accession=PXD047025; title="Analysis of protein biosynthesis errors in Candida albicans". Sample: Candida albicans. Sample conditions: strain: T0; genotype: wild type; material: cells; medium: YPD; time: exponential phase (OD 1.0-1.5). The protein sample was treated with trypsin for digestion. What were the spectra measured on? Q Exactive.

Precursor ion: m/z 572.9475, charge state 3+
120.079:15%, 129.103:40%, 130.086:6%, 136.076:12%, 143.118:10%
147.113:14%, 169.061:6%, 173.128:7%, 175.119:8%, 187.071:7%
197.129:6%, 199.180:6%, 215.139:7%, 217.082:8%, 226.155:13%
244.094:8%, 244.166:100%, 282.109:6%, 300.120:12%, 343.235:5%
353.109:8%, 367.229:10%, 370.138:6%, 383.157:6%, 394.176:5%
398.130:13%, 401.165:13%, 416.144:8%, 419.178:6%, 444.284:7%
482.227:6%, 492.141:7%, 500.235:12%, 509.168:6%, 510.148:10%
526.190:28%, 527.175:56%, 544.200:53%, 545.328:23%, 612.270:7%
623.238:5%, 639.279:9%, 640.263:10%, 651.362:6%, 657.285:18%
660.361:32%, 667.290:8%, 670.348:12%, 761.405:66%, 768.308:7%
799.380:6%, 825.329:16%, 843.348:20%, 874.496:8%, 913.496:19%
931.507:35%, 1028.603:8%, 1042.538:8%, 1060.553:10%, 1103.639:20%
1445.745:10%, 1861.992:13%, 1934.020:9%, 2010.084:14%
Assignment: QGDNEIEGLTDTTVPK - 99%
Chemical formula: C71H117N19O30
Calculated monoisotopic mass: 1715.8214 Da
Precursor error: -0.4 ppm
Matched intensity: 68%
Source protein: Small ribosomal subunit protein eS6 (RPS6A, A0A1D8PL99)
Neutral mass: 1715.821 Da
Residues whose order the peaks leave open: Q1-E5
Marked peaks:
  129.103 y1-H2O
  130.086 y1-NH3
  147.113 y1
  169.061 b2-NH3
  187.071 internal EG
  197.129 internal VP
  215.139 internal LT
  217.082 internal TD
  226.155 y2-H2O
  244.094 internal NE
  244.166 y2
  343.235 y3
  398.130 b4-NH3
  416.144 internal GDNE
  419.178 internal TDTT
  444.284 y4
  526.190 b5-H2O
  527.175 b5-NH3
  544.200 b5
  545.328 y5
  639.279 b6-H2O
  640.263 b6-NH3
  657.285 b6
  660.361 y6
  761.405 y7
  843.348 b8
  874.496 y8
  913.496 y9-H2O
  931.507 y9
  1042.538 y10-H2O
  1060.553 y10